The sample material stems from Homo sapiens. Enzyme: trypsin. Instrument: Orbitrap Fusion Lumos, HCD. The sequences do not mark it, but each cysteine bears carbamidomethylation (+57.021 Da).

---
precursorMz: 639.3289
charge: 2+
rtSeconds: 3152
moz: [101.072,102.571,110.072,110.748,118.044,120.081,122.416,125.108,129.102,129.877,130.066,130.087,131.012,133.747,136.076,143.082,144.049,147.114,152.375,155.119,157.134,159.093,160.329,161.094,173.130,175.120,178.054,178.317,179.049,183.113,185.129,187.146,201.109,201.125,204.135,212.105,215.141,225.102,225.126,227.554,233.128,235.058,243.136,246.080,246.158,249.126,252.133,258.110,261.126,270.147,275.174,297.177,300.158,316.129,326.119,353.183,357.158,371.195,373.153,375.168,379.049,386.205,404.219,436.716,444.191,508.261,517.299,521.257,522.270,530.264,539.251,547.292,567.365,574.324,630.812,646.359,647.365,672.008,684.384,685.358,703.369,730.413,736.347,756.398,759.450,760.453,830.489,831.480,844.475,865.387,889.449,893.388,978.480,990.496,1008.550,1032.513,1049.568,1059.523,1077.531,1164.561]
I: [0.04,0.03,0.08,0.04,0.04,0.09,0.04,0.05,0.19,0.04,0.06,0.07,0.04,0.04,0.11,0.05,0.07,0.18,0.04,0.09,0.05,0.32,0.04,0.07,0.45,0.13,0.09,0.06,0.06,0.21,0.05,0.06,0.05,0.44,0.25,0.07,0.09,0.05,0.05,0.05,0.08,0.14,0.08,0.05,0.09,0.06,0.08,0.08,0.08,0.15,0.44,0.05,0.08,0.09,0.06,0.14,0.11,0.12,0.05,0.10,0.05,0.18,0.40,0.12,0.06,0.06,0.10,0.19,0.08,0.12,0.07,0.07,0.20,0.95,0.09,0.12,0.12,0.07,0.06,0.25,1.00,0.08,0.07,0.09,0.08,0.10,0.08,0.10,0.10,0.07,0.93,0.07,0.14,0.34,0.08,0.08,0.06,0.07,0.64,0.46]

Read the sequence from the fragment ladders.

Given a precursor m/z of 639.3289 and a charge of 2+, the neutral mass equals 1276.643 Da.

y ladder (C-terminus first), start = water + proton (19.018):
y1 147.114: +128.096 = K
y2 204.135: +57.021 = G
y3 275.174: +71.039 = A
y4 404.219: +129.045 = possibly E
y5 517.299: +113.080 = L/I
y6 574.324: +57.025 = G
y7 703.369: +129.045 = E
y8 889.449: +186.080 = W
y9 990.496: +101.047 = T
y10 1077.531: +87.035 = S
y11 1164.561: +87.030 = S
Last y ion to MH+: 113.09 = L/I

Reading, N- to C-terminus: LSSTWEGL<129.045>AGK (unresolved stretches are given as masses). L stands for leucine or isoleucine, which have the same mass.

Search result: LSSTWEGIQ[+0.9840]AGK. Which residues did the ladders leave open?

Q[+0.9840] accounts for the 129.045 gap (calc. 129.043).
Calculated mass 1276.630 Da; observed 1276.643 Da.

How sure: very high
Explained peaks: 147.114 y1; 204.135 y2; 275.174 y3; 404.219 y4; 517.299 y5; 574.324 y6; 703.369 y7; 889.449 y8; 990.496 y9; 1077.531 y10; 1164.561 y11; 201.125 b2; 129.102 y1-H2O; 130.087 y1-NH3; 386.205 y4-H2O; 685.358 y7-H2O; 436.716 y8-NH3++; 1059.523 y10-H2O; 530.264 y10-H2O++; 183.113 b2-H2O; 270.147 b3-H2O; 371.195 b4-H2O; 173.130 a2; 630.812 precursor-NH3++; 215.141 internal-IQ[+0.9840]-CO; 243.136 internal-IQ[+0.9840]; 258.110 internal-Q[+0.9840]AG; 300.158 internal-EGI; 357.158 internal-STW-H2O; 373.153 internal-WEG; 375.168 internal-STW; 159.093 Imm-W